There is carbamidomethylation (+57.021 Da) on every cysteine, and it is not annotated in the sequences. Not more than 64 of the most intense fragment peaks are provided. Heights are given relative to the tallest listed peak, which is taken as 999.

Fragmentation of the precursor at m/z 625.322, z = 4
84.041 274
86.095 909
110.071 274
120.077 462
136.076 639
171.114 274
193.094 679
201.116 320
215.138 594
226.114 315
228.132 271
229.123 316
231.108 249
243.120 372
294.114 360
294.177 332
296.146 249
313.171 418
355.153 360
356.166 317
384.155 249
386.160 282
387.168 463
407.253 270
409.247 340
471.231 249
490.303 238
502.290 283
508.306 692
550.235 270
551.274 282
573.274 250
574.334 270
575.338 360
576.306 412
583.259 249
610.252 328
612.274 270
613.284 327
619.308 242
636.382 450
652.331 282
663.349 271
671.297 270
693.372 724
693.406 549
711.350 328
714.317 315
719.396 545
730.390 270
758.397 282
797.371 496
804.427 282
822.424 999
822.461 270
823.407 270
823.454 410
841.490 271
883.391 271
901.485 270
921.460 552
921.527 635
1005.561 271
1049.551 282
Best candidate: GYYEVTPPTLVQTQVEGGATLFK (prob. 0.90)
Modifications: none | Molecular formula: C115H176N26O36 | Explained intensity: 31% | Backbone bonds with an ion: 8 of 22 | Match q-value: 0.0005 | Order not shown by the fragments: G1-Y3, E4-V5, T6-T13, Q14-V15, G18-A19, T20-L21, F22-K23
Fragment assignments: 86.095: imm L/I, 120.077: imm F, 136.076: imm Y, 193.094: a2, 294.177: y2, 356.166: a3, 384.155: b3, 490.303: y4-H2O, 508.306: y4, 612.274: b5, 636.382: y6, 693.406: y7, 804.427: y8-H2O, 822.424: y8, 1049.551: y10

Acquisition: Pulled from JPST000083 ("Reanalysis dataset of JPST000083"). The sample is from Homo sapiens. Sample conditions: strain: 414C2 induced pluripotent stem cell line; material: cells. Proteins were subjected to digestion with trypsin. Instrument = TripleTOF 5600.